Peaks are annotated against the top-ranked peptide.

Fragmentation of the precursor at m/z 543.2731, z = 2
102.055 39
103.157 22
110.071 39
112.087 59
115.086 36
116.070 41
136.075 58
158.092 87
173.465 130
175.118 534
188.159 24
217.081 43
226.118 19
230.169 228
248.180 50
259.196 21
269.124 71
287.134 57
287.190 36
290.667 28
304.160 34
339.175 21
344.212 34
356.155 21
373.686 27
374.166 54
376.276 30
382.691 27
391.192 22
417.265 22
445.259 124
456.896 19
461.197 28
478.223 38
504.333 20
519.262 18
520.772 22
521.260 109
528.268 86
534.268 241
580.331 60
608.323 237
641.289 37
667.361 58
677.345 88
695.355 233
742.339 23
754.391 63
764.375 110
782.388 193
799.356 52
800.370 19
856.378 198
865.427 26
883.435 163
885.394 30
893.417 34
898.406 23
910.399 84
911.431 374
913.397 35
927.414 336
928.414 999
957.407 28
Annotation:
| m/z | ion |
|---|---|
| 175.118 | y1 +R |
| 304.160 | y2 +E |
| 391.192 | y3 +S |
| 478.223 | y4 +S |
| 641.289 | y5 +Y |
| 742.339 | y6 +T |
| 799.356 | y7 +G |
| 287.190 | b1 +(+229.16)-G |
| 344.212 | b2 +G |
| 445.259 | b3 +T |
| 608.323 | b4 +Y |
| 695.355 | b5 +S |
| 782.388 | b6 +S |
| 911.431 | b7 +E |
| 158.092 | y1-NH3 |
| 287.134 | y2-NH3 |
| 374.166 | y3-NH3 |
| 461.197 | y4-NH3 |
| 677.345 | b5-H2O |
| 764.375 | b6-H2O |
| 893.417 | b7-H2O |
| 259.196 | a1 |
| 417.265 | a3 |
| 580.331 | a4 |
| 667.361 | a5 |
| 754.391 | a6 |
| 883.435 | a7 |
| 534.268 | p-H2O++ |
| 217.081 | int. SE |
| 102.055 | imm. E |
| 112.087 | imm. R-NH3 |
| 136.075 | imm. Y |
| 230.169 | tag ion |
Candidate peptides:
  (+229.16)-GGTYSSER [0.99]
PTMs: a TMT 6/10/11-plex tag on the N-terminus
Elemental formula: C42[13C]4H73N12[15N]O17
Error: -3.3 ppm
From protein: Glucanase (CTHT_0031000, G0S477)
Location: 263-270
Measured neutral mass: 1084.532 Da
Termini: one end was not made by the enzyme
Residues the ladder does not order: none

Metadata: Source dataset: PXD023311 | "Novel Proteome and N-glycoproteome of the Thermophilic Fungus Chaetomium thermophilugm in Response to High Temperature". The sample derives from Thermochaetoides thermophila. The sample: strain: CGMCC 3.17990; material: mycelium; medium: CCM medium; time: 3 days growth; temperature: 30, 50 and 55 °C mixed in one TMT set; fraction: 6. Digest: trypsin. Instrument and fragmentation method: Q Exactive Plus, HCD.